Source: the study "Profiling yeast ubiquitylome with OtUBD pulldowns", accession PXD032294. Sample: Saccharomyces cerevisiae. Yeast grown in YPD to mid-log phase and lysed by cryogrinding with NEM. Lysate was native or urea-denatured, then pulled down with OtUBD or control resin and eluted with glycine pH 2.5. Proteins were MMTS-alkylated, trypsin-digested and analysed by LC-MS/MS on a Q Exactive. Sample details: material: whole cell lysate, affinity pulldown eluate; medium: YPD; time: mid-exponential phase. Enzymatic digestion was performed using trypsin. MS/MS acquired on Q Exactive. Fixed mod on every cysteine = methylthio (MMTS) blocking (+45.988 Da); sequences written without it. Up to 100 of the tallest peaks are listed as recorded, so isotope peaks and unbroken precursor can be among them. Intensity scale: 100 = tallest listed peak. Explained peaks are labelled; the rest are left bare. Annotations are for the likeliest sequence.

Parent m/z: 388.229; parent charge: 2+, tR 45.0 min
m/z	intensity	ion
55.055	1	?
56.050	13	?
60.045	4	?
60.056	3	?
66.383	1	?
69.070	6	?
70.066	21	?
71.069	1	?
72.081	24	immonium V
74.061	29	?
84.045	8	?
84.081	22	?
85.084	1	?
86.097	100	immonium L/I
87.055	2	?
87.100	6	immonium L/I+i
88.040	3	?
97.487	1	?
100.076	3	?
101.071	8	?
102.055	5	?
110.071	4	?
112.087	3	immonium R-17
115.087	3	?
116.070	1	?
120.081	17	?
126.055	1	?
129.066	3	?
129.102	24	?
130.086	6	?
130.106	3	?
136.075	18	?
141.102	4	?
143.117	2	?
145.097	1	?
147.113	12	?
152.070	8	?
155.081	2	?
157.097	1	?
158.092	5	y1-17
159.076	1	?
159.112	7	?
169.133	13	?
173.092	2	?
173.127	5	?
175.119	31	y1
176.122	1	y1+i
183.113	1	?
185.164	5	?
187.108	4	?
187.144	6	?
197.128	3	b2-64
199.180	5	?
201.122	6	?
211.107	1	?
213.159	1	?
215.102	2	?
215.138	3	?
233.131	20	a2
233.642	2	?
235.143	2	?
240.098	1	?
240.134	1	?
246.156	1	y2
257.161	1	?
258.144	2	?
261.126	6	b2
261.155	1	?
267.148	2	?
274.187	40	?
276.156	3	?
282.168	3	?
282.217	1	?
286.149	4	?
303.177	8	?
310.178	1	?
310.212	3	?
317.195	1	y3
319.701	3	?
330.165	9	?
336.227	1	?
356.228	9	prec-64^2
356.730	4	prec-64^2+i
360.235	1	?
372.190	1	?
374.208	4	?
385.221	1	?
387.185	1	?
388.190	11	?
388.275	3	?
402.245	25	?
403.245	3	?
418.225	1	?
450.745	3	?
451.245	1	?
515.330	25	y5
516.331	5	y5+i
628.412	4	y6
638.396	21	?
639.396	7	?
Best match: M(ox)IVVAAR
Conf.: very strong
Competing matches: none
Modifications: oxidation on M1 | Chemical formula: C33H62N10O9S | Cleavages seen: 5 of 6 | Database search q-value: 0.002 | Source protein: RQC trigger complex helicase SLH1 (SLH1, P53327)